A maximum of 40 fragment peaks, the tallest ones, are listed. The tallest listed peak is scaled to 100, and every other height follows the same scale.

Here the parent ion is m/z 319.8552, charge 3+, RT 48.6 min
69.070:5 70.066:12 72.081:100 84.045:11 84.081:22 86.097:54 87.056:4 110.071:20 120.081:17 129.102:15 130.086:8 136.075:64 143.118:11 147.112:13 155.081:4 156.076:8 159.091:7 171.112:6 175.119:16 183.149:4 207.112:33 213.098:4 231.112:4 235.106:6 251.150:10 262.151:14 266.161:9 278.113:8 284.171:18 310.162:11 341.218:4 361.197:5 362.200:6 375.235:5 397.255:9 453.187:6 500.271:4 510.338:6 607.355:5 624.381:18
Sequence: VAYNILHK (99%)
Modified residues: none | Chemical formula: C45H72N12O11 | Theoretical neutral mass: 956.5444 Da | Cleavages seen: 6 of 7 | Protein match: Disco interacting protein 2 homolog C (Dip2c, E9PWR4) | Location: 362-369 | Observed mass: 956.544 Da | Stretches of unproven order: V1-A2
Annotated peaks: 72.081 (Imm-V); 84.081 (Imm-K-NH3); 86.097 (Imm-L/I); 87.056 (Imm-N); 110.071 (Imm-H); 129.102 (y1-H2O); 130.086 (y1-NH3); 136.075 (Imm-Y); 143.118 (a2); 147.112 (y1); 171.112 (b2); 207.112 (internal AY-CO); 235.106 (internal AY); 251.150 (internal LH); 266.161 (y2-H2O); 278.113 (internal YN); 284.171 (y2); 341.218 (internal NIL); 397.255 (y3); 510.338 (y4); 607.355 (y5-NH3); 624.381 (y5)

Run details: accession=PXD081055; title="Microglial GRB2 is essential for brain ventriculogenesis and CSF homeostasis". The sample originates from Mus musculus. Sample conditions: material: whole brain; genotype: microglia-specific Grb2 knockout (Cx3cr1-Cre Grb2 fl/fl); health: hydrocephalus. Proteins were digested with trypsin. Instrument: Q Exactive Plus, HCD.